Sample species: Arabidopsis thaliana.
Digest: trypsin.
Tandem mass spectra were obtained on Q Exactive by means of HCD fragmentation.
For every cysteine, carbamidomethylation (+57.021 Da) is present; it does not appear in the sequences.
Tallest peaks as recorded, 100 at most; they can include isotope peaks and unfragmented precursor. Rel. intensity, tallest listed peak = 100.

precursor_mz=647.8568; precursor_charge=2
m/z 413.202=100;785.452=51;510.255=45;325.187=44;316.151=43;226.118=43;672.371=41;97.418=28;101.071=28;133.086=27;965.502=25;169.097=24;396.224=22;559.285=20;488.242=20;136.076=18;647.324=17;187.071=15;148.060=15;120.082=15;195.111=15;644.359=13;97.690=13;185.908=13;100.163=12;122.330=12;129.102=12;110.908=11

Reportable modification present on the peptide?
No modification to report.

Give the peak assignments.
ion	m/z
y4	413.202
b7	785.452
y5	510.255
PQV internal	325.187
y3	316.151
PQ internal	226.118
b6	672.371
immonium Q	101.071
b2	169.097
b4	396.224
b5	559.285
immonium Y	136.076
y1	148.060
PP internal	195.111

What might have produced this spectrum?
APQVYILPPPAE
Est. probability: 0.99

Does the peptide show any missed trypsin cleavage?
No, none.